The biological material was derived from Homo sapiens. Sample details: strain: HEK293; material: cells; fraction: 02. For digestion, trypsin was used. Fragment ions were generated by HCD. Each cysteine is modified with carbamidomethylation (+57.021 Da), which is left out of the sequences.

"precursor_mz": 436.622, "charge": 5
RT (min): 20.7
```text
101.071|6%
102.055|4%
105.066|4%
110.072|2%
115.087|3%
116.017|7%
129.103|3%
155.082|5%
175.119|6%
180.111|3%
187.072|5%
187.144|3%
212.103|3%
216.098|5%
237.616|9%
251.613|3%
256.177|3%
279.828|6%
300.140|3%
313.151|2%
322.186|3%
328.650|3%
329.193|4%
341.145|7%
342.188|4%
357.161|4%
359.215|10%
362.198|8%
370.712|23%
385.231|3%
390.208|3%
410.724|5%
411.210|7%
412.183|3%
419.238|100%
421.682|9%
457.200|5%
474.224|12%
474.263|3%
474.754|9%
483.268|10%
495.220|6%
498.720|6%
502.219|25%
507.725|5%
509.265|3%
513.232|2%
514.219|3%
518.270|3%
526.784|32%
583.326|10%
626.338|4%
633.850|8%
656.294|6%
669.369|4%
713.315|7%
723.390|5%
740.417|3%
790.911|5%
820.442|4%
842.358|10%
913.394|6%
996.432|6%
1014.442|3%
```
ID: ARGGCPGGEATLSQPPPRGGTR
P(correct): 99%
Close rivals: -
Modified residues: only the fixed ones; Formula: C88H147N33O30S; Calculated monoisotopic mass: 2178.0712 Da; Intensity explained: 85%; Cleavages seen: 15 of 21; Protein match: Transcription factor BTF3 (BTF3, P20290); Protein's organism: Homo sapiens
Fragment ions: imm(Q) at 101.07, imm(E) at 102.06, int PG at 155.08, y1 at 175.12, int GE at 187.07, int PGG at 212.10, int SQ at 216.10, b5²⁺ at 251.61, y8³⁺ at 279.83, b6²⁺ at 300.14, int SQP at 313.15, y6²⁺ at 322.19, b7²⁺ at 328.65, int PGGE at 341.15, b4 at 342.19, b8²⁺ at 357.16, y7-NH3²⁺ at 362.20, y7²⁺ at 370.71, y4 at 390.21, y8-NH3²⁺ at 410.72, int PGGEA at 412.18, y8²⁺ at 419.24, b9²⁺ at 421.68, b10²⁺ at 457.20, a5 at 474.22, y9-H2O²⁺ at 474.26, y9-NH3²⁺ at 474.75, y9²⁺ at 483.27, b11-H2O²⁺ at 498.72, b5 at 502.22, b11²⁺ at 507.73, int PGGEAT at 513.23, y10-NH3²⁺ at 518.27, y10²⁺ at 526.78, y11²⁺ at 583.33, y6-NH3 at 626.34, y12²⁺ at 633.85, b7 at 656.29, y13²⁺ at 669.37, b8 at 713.32, y7-NH3 at 723.39, y7 at 740.42, y16²⁺ at 790.91, y8-NH3 at 820.44, b9 at 842.36, b10 at 913.39, b11-H2O at 996.43, b11 at 1014.44